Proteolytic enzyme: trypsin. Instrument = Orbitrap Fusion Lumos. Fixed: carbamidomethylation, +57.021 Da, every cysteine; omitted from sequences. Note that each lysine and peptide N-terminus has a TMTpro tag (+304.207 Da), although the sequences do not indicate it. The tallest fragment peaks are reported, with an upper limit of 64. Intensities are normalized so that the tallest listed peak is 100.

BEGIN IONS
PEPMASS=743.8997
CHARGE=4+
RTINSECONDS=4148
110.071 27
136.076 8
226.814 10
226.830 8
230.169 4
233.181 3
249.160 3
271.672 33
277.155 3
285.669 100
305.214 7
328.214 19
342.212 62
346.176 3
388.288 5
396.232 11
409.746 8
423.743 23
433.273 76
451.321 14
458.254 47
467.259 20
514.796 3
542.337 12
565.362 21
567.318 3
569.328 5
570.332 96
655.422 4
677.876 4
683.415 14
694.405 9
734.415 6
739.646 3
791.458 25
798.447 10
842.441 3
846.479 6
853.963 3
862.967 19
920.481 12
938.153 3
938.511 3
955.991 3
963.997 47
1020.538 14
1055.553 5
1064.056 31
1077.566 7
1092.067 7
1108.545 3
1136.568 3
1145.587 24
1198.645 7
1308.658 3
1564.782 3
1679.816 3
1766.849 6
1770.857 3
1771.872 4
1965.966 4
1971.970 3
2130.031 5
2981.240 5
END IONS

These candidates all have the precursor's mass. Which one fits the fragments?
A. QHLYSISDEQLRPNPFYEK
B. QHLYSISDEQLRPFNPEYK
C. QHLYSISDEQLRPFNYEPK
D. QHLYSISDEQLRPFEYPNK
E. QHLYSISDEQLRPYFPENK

Answer: E
Matches (b and y ions) = 20 for A, 20 for B, 20 for C, 21 for D and 24 for E.

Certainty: almost certain
Annotated peaks: 451.321 [y1] | 565.362 [y2] | 694.405 [y3] | 791.458 [y4] | 396.232 [y4++] | 1198.645 [y7] | 677.876 [y8++] | 734.415 [y9++] | 798.447 [y10++] | 862.967 [y11++] | 920.481 [y12++] | 963.997 [y13++] | 1020.538 [y14++] | 1064.056 [y15++] | 1145.587 [y16++] | 433.273 [b1] | 570.332 [b2] | 285.669 [b2++] | 683.415 [b3] | 342.212 [b3++] | 846.479 [b4] | 423.743 [b4++] | 467.259 [b5++] | 567.318 [b7++] | 853.963 [y11-H2O++] | 277.155 [b2-NH3++] | 458.254 [b5-H2O++] | 514.796 [b6-H2O++] | 542.337 [a2] | 655.422 [a3] | 739.646 [prec-NH3++++] | 110.071 [immonium H] | 136.076 [immonium Y] | 305.214 [whole tag]